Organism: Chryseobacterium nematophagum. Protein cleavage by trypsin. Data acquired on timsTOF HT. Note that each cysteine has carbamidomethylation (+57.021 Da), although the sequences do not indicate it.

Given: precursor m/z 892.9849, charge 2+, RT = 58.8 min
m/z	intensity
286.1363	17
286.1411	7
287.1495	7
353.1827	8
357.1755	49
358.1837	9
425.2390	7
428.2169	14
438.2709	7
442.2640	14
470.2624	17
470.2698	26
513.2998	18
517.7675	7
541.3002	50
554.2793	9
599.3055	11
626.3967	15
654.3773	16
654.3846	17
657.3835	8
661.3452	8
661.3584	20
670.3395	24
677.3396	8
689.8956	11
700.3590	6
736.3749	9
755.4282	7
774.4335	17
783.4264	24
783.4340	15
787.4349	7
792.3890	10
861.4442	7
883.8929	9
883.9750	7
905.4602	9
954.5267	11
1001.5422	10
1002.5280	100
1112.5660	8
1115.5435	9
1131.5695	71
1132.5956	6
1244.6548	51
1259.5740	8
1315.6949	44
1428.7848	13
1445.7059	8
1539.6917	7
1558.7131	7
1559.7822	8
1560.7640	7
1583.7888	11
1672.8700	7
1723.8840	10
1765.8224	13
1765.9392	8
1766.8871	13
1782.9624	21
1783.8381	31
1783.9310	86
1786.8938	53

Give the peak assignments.
y6: 661.3452
y7: 774.4335
y8: 905.4602
y9: 1002.5280
y10: 1131.5695
y11: 1244.6548
y12: 1315.6949
y13: 1428.7848
b3: 286.1411
b4: 357.1755
b5: 470.2624
b6: 541.3002
b7: 654.3846
b8: 783.4264
a5: 442.2640
a6: 513.2998
a8: 755.4282
p-18^2: 883.9750

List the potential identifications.
DGLAIAIEPMINLGTEK
Est. probability: 0.99
Also possible: -

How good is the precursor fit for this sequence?
The m/z should be 892.9768 in theory, so the error is +9.1 ppm.

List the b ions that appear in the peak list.
b3, b4, b5, b6, b7 and b8.